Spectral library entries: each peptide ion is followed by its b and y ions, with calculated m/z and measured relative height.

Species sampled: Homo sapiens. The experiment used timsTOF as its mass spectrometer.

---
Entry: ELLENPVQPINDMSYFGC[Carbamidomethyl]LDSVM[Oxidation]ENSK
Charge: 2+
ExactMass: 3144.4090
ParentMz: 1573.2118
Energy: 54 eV
mass_to_charge: [477.2303, 599.3035, 624.2657, 1133.6201, 1255.5293]
rel: [43, 100, 35, 83, 27]
ann: ["y4+", "b5+", "y5+", "b10+", "y11+"]

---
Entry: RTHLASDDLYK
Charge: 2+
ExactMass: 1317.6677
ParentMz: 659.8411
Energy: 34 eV
mass_to_charge: [310.1761, 395.2150, 423.2602, 508.2990, 538.2872, 579.3362, 653.3141, 740.3461, 781.3951, 811.3832, 896.4221, 1009.5062, 1162.5739, 1172.5695]
rel: [43, 69, 47, 44, 40, 36, 54, 30, 22, 36, 100, 30, 30, 28]
ann: ["y2+", "b3+", "y3+", "b4+", "y4+", "b5+", "y5+", "y6+", "b7+", "y7+", "b8+", "b9+", "y10+", "b10+"]

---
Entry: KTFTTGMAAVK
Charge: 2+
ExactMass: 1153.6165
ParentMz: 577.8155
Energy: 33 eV
mass_to_charge: [246.1812, 317.2183, 388.2554, 478.2660, 519.2960, 576.3174, 579.3137, 636.3351, 677.3651, 767.3756, 778.4128, 838.4128, 909.4499, 925.4811, 1008.5183, 1026.5288]
rel: [79, 80, 46, 25, 85, 67, 100, 30, 92, 68, 49, 49, 23, 49, 25, 28]
ann: ["y2+", "y3+", "y4+", "b4+", "y5+", "y6+", "b5+", "b6+", "y7+", "b7+", "y8+", "b8+", "b9+", "y9+", "b10+", "y10+"]

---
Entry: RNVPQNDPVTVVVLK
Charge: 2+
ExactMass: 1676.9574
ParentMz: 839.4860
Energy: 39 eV
mass_to_charge: [260.1969, 359.2653, 370.2197, 595.3311, 658.4498, 709.3740, 824.4009, 854.5710, 921.4537, 1020.5221, 1121.5698, 1220.6382, 1319.7067]
rel: [100, 54, 60, 49, 91, 55, 69, 41, 66, 45, 44, 56, 40]
ann: ["y2+", "y3+", "b3+", "b5+", "y6+", "b6+", "b7+", "y8+", "b8+", "b9+", "b10+", "b11+", "b12+"]

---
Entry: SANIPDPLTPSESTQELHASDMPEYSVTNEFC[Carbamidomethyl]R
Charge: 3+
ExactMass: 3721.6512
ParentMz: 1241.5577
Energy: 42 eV
mass_to_charge: [273.1194, 386.2034, 482.2180, 598.2831, 808.4199, 909.4677, 1222.5950, 1563.1949, 1620.7085, 1669.2349]
rel: [85, 100, 46, 30, 18, 53, 63, 45, 20, 94]
ann: ["b3+", "b4+", "y3+", "b6+", "b8+", "b9+", "b12+", "y27++", "y28++", "y29++"]

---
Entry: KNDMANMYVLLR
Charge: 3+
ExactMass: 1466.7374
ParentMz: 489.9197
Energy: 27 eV
mass_to_charge: [288.2030, 401.2871, 489.2126, 500.3555, 560.2497, 663.4188, 674.2927, 794.4593, 805.3331, 908.5023, 968.3964]
rel: [88, 100, 50, 78, 34, 77, 34, 35, 61, 53, 55]
ann: ["y2+", "y3+", "b4+", "y4+", "b5+", "y5+", "b6+", "y6+", "b7+", "y7+", "b8+"]

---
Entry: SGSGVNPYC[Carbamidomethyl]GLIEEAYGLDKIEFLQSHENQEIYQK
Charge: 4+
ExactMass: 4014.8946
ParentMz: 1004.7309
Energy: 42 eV
mass_to_charge: [289.1143, 388.1827, 438.2347, 502.2256, 599.2784, 638.3018, 702.3311, 762.3417, 832.4073, 922.3723, 922.4629, 979.3938, 1017.5182, 1051.5055, 1092.4779, 1131.5737, 1160.0845, 1188.5643, 1241.6161, 1371.1600, 1462.7192, 1547.7720]
rel: [59, 79, 25, 95, 40, 44, 70, 23, 33, 56, 28, 25, 67, 55, 31, 25, 52, 22, 100, 18, 26, 51]
ann: ["b4+", "b5+", "y3+", "b6+", "b7+", "y10++", "y11++", "b8+", "y13++", "b9+", "y7+", "b10+", "y16++", "y8+", "b11+", "y18++", "y19++", "y9+", "y20++", "b25++", "y24++", "y26++"]

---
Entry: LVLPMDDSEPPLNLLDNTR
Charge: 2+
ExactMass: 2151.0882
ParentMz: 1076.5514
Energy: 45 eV
mass_to_charge: [326.2438, 390.2096, 505.2365, 618.3206, 669.3640, 731.4046, 784.3909, 845.4476, 871.4230, 1000.4656, 1055.5844, 1152.6372, 1281.6797, 1307.6552, 1368.7118]
rel: [100, 35, 27, 91, 88, 98, 53, 20, 25, 36, 28, 35, 35, 70, 35]
ann: ["b3+", "y3+", "y4+", "y5+", "b6+", "y6+", "b7+", "y7+", "b8+", "b9+", "y9+", "y10+", "y11+", "b12+", "y12+"]

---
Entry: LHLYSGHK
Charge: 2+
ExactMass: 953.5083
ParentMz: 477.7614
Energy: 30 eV
mass_to_charge: [251.1503, 284.1717, 341.1932, 364.2343, 428.2252, 527.2977, 591.2885, 614.3297, 671.3511, 704.3726, 808.4100, 841.4315]
rel: [13, 31, 22, 27, 26, 15, 53, 23, 23, 100, 20, 45]
ann: ["b2+", "y2+", "y3+", "b3+", "y4+", "b4+", "y5+", "b5+", "b6+", "y6+", "b7+", "y7+"]